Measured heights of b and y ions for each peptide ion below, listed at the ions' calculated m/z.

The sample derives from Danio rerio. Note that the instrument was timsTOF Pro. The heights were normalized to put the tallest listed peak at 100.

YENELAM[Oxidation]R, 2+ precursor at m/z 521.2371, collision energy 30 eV
293.1132 20 b2+
393.1915 80 y3+
407.1561 30 b3+
506.2755 75 y4+
536.1987 5 b4+
635.3181 24 y5+
649.2828 2 b5+
749.3610 100 y6+
878.4036 13 y7+

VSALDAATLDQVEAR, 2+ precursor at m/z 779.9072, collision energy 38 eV
246.1561 24 y2+
258.1448 48 b3+
371.2289 81 b4+
375.1987 96 y3+
474.2671 28 y4+
486.2558 71 b5+
557.2930 39 b6+
602.3256 29 y5+
628.3301 44 b7+
717.3526 45 y6+
729.3777 10 b8+
830.4366 26 y7+
842.4618 23 b9+
931.4843 21 y8+
957.4888 25 b10+
1002.5214 100 y9+
1073.5586 22 y10+
1085.5474 20 b11+
1188.5854 44 y11+

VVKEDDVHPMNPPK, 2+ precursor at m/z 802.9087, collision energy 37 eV
244.1656 49 y2+
341.2183 100 y3+
455.2613 41 y4+
456.2816 48 b4+
571.3086 38 b5+
586.3018 12 y5+
683.3545 62 y6+
686.3356 25 b6+
785.4039 39 b7+
820.4134 81 y7+
919.4818 27 y8+
922.4629 81 b8+
1019.5156 11 b9+
1034.5088 11 y9+
1149.5358 74 y10+
1150.5562 51 b10+
1264.5990 13 b11+
1278.5784 42 y11+
1406.6732 15 y12+

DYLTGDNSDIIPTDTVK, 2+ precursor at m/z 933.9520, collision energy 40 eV
246.1812 13 y2+
279.0975 54 b2+
347.2289 45 y3+
392.1816 16 b3+
493.2293 21 b4+
550.2507 53 b5+
563.3035 89 y5+
660.3563 100 y6+
665.2777 45 b6+
773.4404 55 y7+
779.3206 64 b7+
866.3527 13 b8+
981.3796 29 b9+
1001.5513 12 y9+
1094.4636 58 b10+
1202.6263 49 y11+
1207.5477 38 b11+

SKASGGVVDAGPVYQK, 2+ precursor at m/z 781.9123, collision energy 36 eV
216.1343 61 b2+
275.1714 50 y2+
287.1714 28 b3+
374.2034 61 b4+
431.2249 78 b5+
438.2347 58 y3+
488.2463 49 b6+
537.3031 17 y4+
587.3148 100 b7+
634.3559 25 y5+
686.3832 59 b8+
691.3774 92 y6+
762.4145 79 y7+
801.4101 67 b9+
872.4472 26 b10+
877.4414 30 y8+
929.4687 78 b11+
976.5098 45 y9+
1125.5898 88 b13+
1132.5997 38 y11+
1189.6212 57 y12+
1276.6532 42 y13+
1347.6903 26 y14+
1416.7118 12 b15+

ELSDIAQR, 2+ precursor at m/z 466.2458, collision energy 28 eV
243.1339 5 b2+
303.1775 11 y2+
330.1660 2 b3+
374.2146 36 y3+
445.1929 5 b4+
487.2987 53 y4+
602.3256 29 y5+
689.3577 100 y6+
757.3727 3 b7+
802.4418 5 y7+